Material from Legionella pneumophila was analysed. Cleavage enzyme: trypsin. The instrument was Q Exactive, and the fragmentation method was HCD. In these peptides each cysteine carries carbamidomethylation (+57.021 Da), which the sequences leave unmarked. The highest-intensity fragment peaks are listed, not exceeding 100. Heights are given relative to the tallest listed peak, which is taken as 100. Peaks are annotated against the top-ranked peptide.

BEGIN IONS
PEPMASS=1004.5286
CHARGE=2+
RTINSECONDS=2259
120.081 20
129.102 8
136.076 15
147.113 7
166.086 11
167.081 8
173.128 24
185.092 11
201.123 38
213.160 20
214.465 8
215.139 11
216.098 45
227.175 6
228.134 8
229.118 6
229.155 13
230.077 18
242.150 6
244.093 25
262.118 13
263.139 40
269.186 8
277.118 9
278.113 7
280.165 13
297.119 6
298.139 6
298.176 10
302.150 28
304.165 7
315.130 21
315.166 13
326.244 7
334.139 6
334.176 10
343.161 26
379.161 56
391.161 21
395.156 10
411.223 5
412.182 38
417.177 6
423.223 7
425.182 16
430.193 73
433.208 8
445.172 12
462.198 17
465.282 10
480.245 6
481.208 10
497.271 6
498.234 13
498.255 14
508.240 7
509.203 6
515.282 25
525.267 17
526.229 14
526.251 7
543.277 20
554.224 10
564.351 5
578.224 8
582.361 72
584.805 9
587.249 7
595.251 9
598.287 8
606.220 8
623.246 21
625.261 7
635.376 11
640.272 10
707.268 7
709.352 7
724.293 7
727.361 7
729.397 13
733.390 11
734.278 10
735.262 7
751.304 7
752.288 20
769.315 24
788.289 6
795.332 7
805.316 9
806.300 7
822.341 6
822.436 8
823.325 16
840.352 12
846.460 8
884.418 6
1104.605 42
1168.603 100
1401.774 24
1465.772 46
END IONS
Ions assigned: 147.113 y1 +K, 582.361 y5, 729.397 y6 +M[+15.9949], 1168.603 y10, 584.805 y10++, 1465.772 y13 +PSI, 733.390 y13++, 201.123 b2 +SI, 315.166 b3 +N, 430.193 b4 +D, 543.277 b5 +L, 727.361 b7 +PS, 129.102 y1-H2O, 1104.605 y10-CH4SO, 1401.774 y13-CH4SO, 298.139 b3-NH3, 412.182 b4-H2O, 525.267 b5-H2O, 526.251 b5-NH3, 709.352 b7-H2O, 822.436 b8-H2O, 173.128 a2, 515.282 a5, 280.165 LPS-H2O internal, 298.176 LPS internal, 343.161 IND internal, 587.249 PNEVM[+15.9949] internal
Top hit: SINDLPSIPNEVM[+15.9949]PPQLK (very high)
Modifications: oxidation on M13
Formula: C88H146N22O29S
Calculated monoisotopic mass: 2007.0347 Da
Matched intensity: 43%
Bond coverage: 9 of 17
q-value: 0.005
Precursor neutral mass: 2007.043 Da
Cleavage: one end was not made by the enzyme
Stretches of unproven order: S1-I2, P6-S7, P9-V12, P14-L17